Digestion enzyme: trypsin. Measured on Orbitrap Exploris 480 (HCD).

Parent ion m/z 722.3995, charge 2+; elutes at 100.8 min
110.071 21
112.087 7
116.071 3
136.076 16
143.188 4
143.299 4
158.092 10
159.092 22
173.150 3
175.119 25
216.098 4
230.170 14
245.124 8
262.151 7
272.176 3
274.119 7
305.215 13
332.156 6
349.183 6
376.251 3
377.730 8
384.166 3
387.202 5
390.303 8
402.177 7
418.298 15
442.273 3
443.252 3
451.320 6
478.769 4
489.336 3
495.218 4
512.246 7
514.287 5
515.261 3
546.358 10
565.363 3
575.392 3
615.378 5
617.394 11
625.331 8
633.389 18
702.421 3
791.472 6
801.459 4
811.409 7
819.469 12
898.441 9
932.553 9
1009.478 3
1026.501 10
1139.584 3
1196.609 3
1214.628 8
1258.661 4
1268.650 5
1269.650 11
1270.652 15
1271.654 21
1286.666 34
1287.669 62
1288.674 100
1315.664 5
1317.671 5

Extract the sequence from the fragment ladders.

In neutral form, the 2+ precursor at m/z 722.3995 has a mass of 1442.784 Da.

y ions: C-terminus first, starting mass water plus a proton (19.018):
y1 175.119: +156.101 = R
y2 262.151: +87.032 = S
y3 349.183: +87.032 = S
y4 512.246: +163.063 = Y
y5 625.331: +113.085 = L/I
y6 811.409: +186.078 = W
y7 898.441: +87.032 = S
y8 1026.501: +128.060 = Q
Step from the last y ion to MH+: 417.29 = L/I with the terminal +304.21

Reading from the N-terminal end, the b series starts at a proton (1.007):
b1 418.298: +417.291 = L/I with the terminal +304.21
b2 546.358: +128.060 = Q
b3 633.389: +87.031 = S
b4 819.469: +186.080 = W
b5 932.553: +113.084 = L/I

So the match is [+304.2071]-LQSWLYSSR, and its mass works out to 1442.784 Da. The masses do not tell L from I, so that choice is not read from the ladders.

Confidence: 99%
Peaks accounted for: 175.119 is y1 | 159.092 is Imm-W | 633.389 is b3 | 136.076 is Imm-Y | 418.298 is b1 | 305.215 is cleaved tag | 819.469 is b4 | 1026.501 is y8 | 158.092 is y1-NH3 | 546.358 is b2 | 932.553 is b5 | 898.441 is y7 | 390.303 is a1 | 245.124 is y2-NH3 | 625.331 is y5 | 512.246 is y4 | 112.087 is Imm-R-NH3 | 811.409 is y6 | 402.177 is int. QSW | 262.151 is y2 | 332.156 is y3-NH3 | 791.472 is a4 | 349.183 is y3 | 615.378 is b3-H2O | 387.202 is int. SWL | 495.218 is y4-NH3 | 801.459 is b4-H2O | 515.261 is int. QSWL | 384.166 is int. QSW-H2O | 1009.478 is y8-NH3